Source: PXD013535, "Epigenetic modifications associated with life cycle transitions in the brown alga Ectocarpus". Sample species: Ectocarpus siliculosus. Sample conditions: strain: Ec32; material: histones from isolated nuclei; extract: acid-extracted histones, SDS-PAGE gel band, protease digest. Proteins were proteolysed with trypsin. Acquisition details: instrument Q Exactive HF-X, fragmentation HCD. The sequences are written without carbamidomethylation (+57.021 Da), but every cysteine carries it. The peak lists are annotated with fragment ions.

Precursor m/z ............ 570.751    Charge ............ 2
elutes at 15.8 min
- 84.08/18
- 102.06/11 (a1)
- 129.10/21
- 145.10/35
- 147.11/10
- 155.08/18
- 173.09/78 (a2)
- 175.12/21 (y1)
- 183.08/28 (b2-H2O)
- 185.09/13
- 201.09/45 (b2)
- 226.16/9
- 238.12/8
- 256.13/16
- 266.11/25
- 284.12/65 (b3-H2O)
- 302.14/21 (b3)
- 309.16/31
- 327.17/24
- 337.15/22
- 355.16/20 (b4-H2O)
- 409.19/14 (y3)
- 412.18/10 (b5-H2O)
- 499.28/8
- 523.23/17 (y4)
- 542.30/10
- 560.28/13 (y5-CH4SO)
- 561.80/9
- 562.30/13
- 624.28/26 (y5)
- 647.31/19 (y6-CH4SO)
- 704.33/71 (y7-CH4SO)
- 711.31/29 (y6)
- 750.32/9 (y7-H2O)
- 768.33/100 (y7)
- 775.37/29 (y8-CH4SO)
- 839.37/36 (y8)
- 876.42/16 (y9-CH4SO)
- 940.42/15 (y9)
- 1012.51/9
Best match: EATAGSTNSM(ox)R
Confidence: 99%
Calculated mass: 1139.4877 Da
Matched intensity: 70%
Backbone bonds with an ion: 8 of 10
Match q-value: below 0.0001
Source protein: Pyruvate kinase (Esi_0349_0012, D7FYR2)
Taxon: Ectocarpus siliculosus
Measured neutral mass: 1139.487 Da
Order taken from the database: E1-A2, S9-M10